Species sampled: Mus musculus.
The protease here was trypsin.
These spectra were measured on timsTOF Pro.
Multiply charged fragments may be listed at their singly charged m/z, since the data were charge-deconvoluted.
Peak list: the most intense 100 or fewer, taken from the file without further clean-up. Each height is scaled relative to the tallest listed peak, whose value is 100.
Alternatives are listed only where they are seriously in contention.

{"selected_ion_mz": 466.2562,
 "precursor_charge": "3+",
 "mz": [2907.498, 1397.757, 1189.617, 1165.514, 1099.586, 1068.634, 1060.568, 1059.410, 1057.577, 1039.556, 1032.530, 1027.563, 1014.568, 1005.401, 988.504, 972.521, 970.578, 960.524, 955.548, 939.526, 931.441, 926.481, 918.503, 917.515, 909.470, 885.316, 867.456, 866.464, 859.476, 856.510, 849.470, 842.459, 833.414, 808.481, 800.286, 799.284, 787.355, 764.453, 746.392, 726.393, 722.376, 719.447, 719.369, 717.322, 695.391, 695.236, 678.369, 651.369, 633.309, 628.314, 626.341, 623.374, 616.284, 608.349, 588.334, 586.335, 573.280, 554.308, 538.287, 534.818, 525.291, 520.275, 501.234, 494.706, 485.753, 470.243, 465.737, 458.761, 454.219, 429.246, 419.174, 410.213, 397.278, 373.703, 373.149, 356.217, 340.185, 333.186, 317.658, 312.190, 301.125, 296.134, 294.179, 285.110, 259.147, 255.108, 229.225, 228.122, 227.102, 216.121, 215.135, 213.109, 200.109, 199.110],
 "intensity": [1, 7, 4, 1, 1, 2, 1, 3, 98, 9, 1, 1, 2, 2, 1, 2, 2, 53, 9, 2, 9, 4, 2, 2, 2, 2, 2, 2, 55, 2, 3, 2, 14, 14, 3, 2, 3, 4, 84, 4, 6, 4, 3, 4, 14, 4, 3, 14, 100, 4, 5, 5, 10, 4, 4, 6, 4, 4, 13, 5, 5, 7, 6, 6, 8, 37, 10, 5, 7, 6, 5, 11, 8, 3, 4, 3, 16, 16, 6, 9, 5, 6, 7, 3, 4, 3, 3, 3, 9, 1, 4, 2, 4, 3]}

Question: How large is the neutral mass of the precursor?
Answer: 1395.747 Da; that is (m/z − 1.00728) times 3.

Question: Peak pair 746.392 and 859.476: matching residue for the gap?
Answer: Gap of 113.084 observed, consistent with residue mass 113.084 for leucine or isoleucine (L/I).

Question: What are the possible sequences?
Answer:
  PEIPTLLYHGTR (prob. 99%)

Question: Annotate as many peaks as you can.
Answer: 633.309 y5 | 1057.577 y9 | 746.392 y6 | 859.476 y7 | 960.524 y8 | 470.243 y4 | 340.185 b3 | 333.186 y3 | 651.369 b6 | 538.287 b5 | 616.284 y5-NH3 | 227.102 b2 | 1039.556 y9-H2O | 312.190 a3 | 520.275 b5-H2O | 296.134 internal-HGT | 623.374 a6 | 764.453 b7 | 588.334 internal-PTLLY | 373.703 y6++ | 199.110 a2

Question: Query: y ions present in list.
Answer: y3, y4, y5, y6, y7, y8 and y9.

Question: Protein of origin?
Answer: Lymphocyte-specific helicase (Hells, Q60848), residues 278 to 289.

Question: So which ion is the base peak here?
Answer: m/z 633.309 is labelled y5, which refers to the last 5 residues (YHGTR), charge 1+.

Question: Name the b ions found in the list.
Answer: b2, b3, b5, b6 and b7.